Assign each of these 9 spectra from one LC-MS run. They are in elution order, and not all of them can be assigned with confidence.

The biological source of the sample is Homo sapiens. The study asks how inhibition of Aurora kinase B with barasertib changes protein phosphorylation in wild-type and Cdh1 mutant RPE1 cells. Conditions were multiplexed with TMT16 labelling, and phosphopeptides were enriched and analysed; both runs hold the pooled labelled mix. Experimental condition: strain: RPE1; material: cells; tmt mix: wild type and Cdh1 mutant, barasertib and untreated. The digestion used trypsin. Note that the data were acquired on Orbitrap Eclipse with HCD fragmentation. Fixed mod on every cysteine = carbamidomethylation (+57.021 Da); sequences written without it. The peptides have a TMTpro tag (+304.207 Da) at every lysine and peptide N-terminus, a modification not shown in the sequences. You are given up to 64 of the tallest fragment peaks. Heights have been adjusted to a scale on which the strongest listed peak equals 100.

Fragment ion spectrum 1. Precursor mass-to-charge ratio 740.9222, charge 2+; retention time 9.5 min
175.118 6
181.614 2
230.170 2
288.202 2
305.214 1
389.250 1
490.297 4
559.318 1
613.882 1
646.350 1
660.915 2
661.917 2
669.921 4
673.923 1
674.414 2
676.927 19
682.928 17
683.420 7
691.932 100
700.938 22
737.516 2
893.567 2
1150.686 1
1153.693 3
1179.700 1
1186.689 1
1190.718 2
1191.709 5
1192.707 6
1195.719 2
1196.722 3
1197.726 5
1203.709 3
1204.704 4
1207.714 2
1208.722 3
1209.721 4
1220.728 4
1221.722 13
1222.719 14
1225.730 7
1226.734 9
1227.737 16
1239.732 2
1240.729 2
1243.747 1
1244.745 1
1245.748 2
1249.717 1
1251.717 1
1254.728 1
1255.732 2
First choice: KSS(ph)TTLR, probable, 85%; or KS(ph)STTLR, unlikely, 10%
These differ only in where the modification sits.
Formula: C48[13C]14H112N13[15N]4O21P
Intensity explained: 37%
Taxon: Homo sapiens
Order taken from the database: S2-S3
Peak labels (best match): {"175.118": "y1", "288.202": "y2", "305.214": "intact tag", "389.250": "y3", "490.297": "y4", "559.318": "y5-H3PO4", "646.350": "y6-H3PO4", "691.932": "prec-H3PO4++", "737.516": "b1", "893.567": "b3-H3PO4"}

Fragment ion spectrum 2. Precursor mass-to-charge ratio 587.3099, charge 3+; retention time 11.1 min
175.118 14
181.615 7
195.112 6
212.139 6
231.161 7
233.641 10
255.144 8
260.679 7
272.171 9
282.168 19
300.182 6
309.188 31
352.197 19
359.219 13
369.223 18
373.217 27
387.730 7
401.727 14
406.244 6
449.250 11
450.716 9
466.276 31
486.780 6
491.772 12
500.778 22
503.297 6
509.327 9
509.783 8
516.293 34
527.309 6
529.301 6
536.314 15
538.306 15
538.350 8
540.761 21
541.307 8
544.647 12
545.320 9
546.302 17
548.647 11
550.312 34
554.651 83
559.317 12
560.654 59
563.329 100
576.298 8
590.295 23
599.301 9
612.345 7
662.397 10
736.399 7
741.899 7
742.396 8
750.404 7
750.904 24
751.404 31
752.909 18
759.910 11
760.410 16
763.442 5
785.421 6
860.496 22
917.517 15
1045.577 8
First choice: RSS(ph)QGPTVPPPPR, likely, 75%; or RS(ph)SQGPTVPPPPR, unlikely, 20%
These differ only in where the modification sits.
Taxon: Homo sapiens
Peak labels (best match): {"175.118": "y1", "195.112": "internal PP", "231.161": "b1++", "233.641": "y4++", "255.144": "y2-NH3", "272.171": "y2", "282.168": "y5++", "309.188": "b3-H3PO4++", "352.197": "y3-NH3", "369.223": "y3", "373.217": "b4-H3PO4++", "401.727": "b5-H3PO4++", "449.250": "y4-NH3", "450.716": "b5++", "466.276": "y4", "500.778": "b7-H3PO4++", "540.761": "b7-H2O++", "546.302": "y5-NH3", "550.312": "b8-H3PO4++", "554.651": "prec-H3PO4+++", "563.329": "y5", "590.295": "b8-H2O++", "599.301": "b8++", "662.397": "y6", "763.442": "y7", "860.496": "y8", "917.517": "y9", "1045.577": "y10"}

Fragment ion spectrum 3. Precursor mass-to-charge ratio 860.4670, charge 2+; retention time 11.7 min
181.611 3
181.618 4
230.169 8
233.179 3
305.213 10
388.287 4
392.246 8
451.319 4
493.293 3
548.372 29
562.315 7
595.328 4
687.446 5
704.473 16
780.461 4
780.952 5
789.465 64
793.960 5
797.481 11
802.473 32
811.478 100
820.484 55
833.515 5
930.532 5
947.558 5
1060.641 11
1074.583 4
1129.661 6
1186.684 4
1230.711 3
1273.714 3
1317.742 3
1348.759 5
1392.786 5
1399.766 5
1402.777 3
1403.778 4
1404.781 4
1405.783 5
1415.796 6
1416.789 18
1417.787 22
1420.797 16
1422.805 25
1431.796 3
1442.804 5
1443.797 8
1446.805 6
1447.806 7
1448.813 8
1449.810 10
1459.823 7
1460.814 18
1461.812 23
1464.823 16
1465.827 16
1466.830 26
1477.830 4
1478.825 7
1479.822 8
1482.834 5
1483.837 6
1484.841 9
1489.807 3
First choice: STS(ph)LNERPK, confident, 98%
Formula: C58[13C]14H125N16[15N]4O25P
Intensity explained: 30%
Taxon: Homo sapiens
Order taken from the database: none
Peak labels: {"305.213": "intact tag", "392.246": "b1", "451.319": "y1", "493.293": "b2", "548.372": "y2", "562.315": "b3-H3PO4", "687.446": "y3-NH3", "704.473": "y3", "811.478": "prec-H3PO4++", "833.515": "y4", "930.532": "y5-NH3", "947.558": "y5", "1060.641": "y6", "1074.583": "b7-H3PO4", "1129.661": "y7-H3PO4", "1230.711": "y8-H3PO4"}

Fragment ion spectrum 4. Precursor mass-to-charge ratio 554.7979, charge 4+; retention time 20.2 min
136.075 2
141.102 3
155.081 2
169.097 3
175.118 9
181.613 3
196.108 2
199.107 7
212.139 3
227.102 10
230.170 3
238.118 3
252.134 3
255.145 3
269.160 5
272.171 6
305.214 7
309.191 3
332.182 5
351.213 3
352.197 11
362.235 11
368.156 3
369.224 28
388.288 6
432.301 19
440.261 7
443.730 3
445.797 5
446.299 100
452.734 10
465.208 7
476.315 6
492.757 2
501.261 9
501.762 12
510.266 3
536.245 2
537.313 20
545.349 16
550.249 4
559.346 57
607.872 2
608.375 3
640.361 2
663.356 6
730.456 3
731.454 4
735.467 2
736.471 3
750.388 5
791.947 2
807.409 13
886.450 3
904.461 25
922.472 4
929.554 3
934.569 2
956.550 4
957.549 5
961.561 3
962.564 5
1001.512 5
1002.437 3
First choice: GPKPEPPGSGS(ph)PAPPR, confident, 98%
Formula: C83[13C]14H157N22[15N]4O30P
Intensity explained: 72%
Taxon: Homo sapiens
Order taken from the database: P2-K3, P4-E5, P7-S11
Peak labels: {"141.102": "internal PA-CO", "155.081": "internal PG", "169.097": "internal PA", "175.118": "y1", "199.107": "internal PE-CO", "227.102": "internal PE", "252.134": "internal PPG", "255.145": "y2-NH3", "269.160": "y5++", "272.171": "y2", "305.214": "intact tag", "332.182": "y7-H3PO4++", "351.213": "y3-H2O", "352.197": "y3-NH3", "362.235": "b1", "369.224": "y3", "440.261": "y4", "446.299": "b3++", "452.734": "y10-H3PO4++", "501.261": "y11-H3PO4++", "537.313": "y5", "550.249": "y11++", "559.346": "b5++", "607.872": "b6++", "608.375": "b6++ 13C", "663.356": "y7-H3PO4", "750.388": "y8-H3PO4", "807.409": "y9-H3PO4", "904.461": "y10-H3PO4", "1001.512": "y11-H3PO4", "1002.437": "y10"}

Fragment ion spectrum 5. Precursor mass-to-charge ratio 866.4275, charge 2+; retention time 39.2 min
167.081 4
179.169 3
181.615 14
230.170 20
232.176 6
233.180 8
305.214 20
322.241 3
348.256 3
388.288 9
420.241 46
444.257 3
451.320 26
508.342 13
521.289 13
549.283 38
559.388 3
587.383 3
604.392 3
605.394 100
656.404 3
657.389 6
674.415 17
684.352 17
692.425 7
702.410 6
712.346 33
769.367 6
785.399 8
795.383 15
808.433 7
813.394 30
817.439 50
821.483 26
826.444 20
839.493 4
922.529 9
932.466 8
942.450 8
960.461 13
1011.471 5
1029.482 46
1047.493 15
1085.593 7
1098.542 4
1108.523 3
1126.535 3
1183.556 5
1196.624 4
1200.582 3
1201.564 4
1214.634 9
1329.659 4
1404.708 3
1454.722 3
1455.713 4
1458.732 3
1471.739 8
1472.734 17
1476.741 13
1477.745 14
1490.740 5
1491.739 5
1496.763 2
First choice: DEYTFS(ph)PGK, confident, 99%
Formula: C63[13C]14H117N12[15N]4O26P
Intensity explained: 68%
Taxon: Homo sapiens
Order taken from the database: none
Peak labels: {"305.214": "intact tag", "420.241": "b1", "451.320": "y1", "508.342": "y2", "521.289": "a2", "549.283": "b2", "587.383": "y3-H2O", "605.394": "y3", "674.415": "y4-H3PO4", "684.352": "a3", "712.346": "b3", "785.399": "a4", "795.383": "b4-H2O", "813.394": "b4", "817.439": "prec-H3PO4++", "821.483": "y5-H3PO4", "922.529": "y6-H3PO4", "932.466": "a5", "942.450": "b5-H2O", "960.461": "b5", "1029.482": "b6-H3PO4", "1085.593": "y7-H3PO4", "1126.535": "b7-H3PO4", "1214.634": "y8-H3PO4"}

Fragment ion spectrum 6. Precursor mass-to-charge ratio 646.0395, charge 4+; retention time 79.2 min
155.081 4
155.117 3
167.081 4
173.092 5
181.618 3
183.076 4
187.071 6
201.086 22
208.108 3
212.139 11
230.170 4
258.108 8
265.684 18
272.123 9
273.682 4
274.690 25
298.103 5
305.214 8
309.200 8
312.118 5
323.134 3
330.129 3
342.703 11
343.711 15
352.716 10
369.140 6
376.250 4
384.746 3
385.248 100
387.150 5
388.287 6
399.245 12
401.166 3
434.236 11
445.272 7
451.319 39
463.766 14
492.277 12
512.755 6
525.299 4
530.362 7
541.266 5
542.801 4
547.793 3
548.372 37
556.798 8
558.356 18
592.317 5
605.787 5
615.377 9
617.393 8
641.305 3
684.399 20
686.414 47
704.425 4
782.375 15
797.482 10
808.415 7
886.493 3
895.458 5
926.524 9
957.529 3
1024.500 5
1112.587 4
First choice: EEEEEYEEEGEEEGEK, probable, 90%
Formula: C95[13C]14H163N19[15N]4O48
Intensity explained: 11%
Taxon: Homo sapiens
Order taken from the database: E1-E8, E12-E15
Peak labels: {"305.214": "intact tag", "451.319": "y1", "512.755": "y6++", "541.266": "y7++", "605.787": "y8++", "895.458": "y5", "1024.500": "y6"}

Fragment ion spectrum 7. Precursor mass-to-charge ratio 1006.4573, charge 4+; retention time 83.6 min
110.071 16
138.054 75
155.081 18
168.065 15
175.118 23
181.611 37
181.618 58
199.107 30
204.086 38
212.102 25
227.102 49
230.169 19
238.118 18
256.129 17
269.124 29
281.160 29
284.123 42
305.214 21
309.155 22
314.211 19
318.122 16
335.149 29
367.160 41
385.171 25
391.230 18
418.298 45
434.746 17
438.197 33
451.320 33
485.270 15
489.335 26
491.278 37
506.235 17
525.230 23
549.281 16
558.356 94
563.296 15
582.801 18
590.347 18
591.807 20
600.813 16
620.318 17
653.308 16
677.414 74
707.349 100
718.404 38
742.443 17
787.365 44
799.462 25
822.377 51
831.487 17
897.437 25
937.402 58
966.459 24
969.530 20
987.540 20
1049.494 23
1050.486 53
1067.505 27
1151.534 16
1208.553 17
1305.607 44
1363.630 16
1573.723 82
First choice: LAS(ph)PSGSTSS(ph)GLEVVAPEGTSAPGGGPGTLDDSATICR, unlikely, 35%; or LAS(ph)PSGSTS(ph)SGLEVVAPEGTSAPGGGPGTLDDSATICR, unlikely, 20%; or LAS(ph)PSGS(ph)TSSGLEVVAPEGTSAPGGGPGTLDDSATICR, unlikely, 15%; or LAS(ph)PSGSTSSGLEVVAPEGTS(ph)APGGGPGTLDDSATICR, unlikely, 5%; or none of these, unlikely, 25%
These differ only in where the modification sits.
Peak labels (best match): {"155.081": "internal PG", "175.118": "y1", "199.107": "internal PE-CO", "212.102": "internal PGG", "227.102": "internal PE", "238.118": "internal SAP-H2O", "256.129": "internal SAP", "269.124": "internal PGGG", "284.123": "internal PEG", "305.214": "intact tag", "318.122": "y2-NH3", "335.149": "y2", "385.171": "internal PEGT", "418.298": "b1", "489.335": "b2", "549.281": "y4", "558.356": "b3-H3PO4", "620.318": "y5", "653.308": "y12++", "707.349": "y6", "742.443": "b5-H3PO4", "787.365": "y16++", "799.462": "b6-H3PO4", "822.377": "y7", "897.437": "b6", "937.402": "y8", "966.459": "b7-H2O", "987.540": "b8-H3PO4", "1050.486": "y9", "1067.505": "b8-H2O", "1151.534": "y10", "1208.553": "y11", "1305.607": "y12", "1573.723": "y16"}

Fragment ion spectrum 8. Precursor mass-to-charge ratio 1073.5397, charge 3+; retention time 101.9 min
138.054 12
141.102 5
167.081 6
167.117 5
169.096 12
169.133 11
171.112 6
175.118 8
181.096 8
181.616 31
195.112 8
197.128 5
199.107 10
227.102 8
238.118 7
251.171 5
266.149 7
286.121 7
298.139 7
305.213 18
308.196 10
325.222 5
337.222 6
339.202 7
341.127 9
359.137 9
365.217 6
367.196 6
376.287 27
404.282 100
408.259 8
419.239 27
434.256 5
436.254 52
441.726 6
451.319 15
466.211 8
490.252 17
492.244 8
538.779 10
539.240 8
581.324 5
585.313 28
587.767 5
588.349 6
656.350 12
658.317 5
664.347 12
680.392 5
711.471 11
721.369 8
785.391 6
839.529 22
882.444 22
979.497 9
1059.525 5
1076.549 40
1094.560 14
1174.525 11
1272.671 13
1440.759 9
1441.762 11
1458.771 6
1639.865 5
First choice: VPPLQPMGPTCPTPAPVPPPEAPS(ph)PFR, confident, 99%
Formula: C138[13C]7H226N33[15N]2O41PS2
Intensity explained: 79%
Taxon: Homo sapiens
Order taken from the database: P2-L4, P6-V17, P19-S24, P25-F26
Peak labels: {"141.102": "internal PA-CO", "167.117": "internal PP-CO", "169.096": "internal PA", "169.133": "internal PV-CO", "171.112": "internal PT-CO", "175.118": "y1", "181.096": "internal PT-H2O", "195.112": "internal PP", "197.128": "internal PV", "199.107": "internal PT", "227.102": "internal PE", "266.149": "internal PAP", "286.121": "internal PMG", "298.139": "internal PEA", "305.213": "intact tag", "308.196": "internal PPL", "339.202": "internal PLQ", "341.127": "internal PTC-H2O", "359.137": "internal PTC", "365.217": "internal PAPV", "367.196": "internal PTPA", "376.287": "a1", "404.282": "b1", "419.239": "y3", "436.254": "internal PPLQ", "441.726": "y8-H3PO4++", "490.252": "y9-H3PO4++", "492.244": "internal PPPEA", "538.779": "y10-H3PO4++", "539.240": "y9++", "585.313": "y5-H3PO4", "587.767": "y10++", "656.350": "y6-H3PO4", "664.347": "internal PPLQPM", "711.471": "b4", "785.391": "y7-H3PO4", "839.529": "b5", "882.444": "y8-H3PO4", "979.497": "y9-H3PO4", "1076.549": "y10-H3PO4", "1174.525": "y10", "1272.671": "y12-H3PO4", "1440.759": "y14-H3PO4", "1441.762": "y14-H3PO4 13C"}

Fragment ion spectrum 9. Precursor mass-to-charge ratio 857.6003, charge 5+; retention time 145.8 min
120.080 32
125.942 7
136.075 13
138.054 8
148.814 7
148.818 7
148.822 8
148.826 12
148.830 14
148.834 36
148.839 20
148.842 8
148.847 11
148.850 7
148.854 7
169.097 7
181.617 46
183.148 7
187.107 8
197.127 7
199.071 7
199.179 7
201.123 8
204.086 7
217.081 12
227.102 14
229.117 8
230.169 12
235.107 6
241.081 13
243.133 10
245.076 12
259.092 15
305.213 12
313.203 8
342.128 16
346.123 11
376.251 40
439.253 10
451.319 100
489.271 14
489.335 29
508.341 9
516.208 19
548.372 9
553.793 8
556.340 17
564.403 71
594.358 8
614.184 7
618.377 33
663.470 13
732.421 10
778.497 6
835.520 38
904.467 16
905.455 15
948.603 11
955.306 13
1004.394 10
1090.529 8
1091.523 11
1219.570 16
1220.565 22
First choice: ALENGDADEPS(ph)FSDPEDFVDDVSEEELLGDVLK, unlikely, 35%; or ALENGDADEPSFS(ph)DPEDFVDDVSEEELLGDVLK, unlikely, 30%; or ALENGDADEPSFSDPEDFVDDVS(ph)EEELLGDVLK, unlikely, 25%
These differ only in where the modification sits.
Taxon: Homo sapiens
Peak labels (best match): {"120.080": "immonium F", "169.097": "internal VS-H2O", "187.107": "internal VS", "199.071": "internal SE-H2O", "217.081": "internal SE", "227.102": "internal EP", "235.107": "internal FS", "241.081": "internal EE-H2O", "243.133": "internal LE", "245.076": "internal DE", "259.092": "internal EE", "305.213": "intact tag", "342.128": "internal DEP", "346.123": "internal SEE", "376.251": "b1", "451.319": "y1", "489.335": "b2", "564.403": "y2", "614.184": "internal PS(ph)FSD", "618.377": "b3", "663.470": "y3", "732.421": "b4", "778.497": "y4", "835.520": "y5", "904.467": "b6", "948.603": "y6", "1090.529": "b8", "1219.570": "b9", "1220.565": "b9 13C"}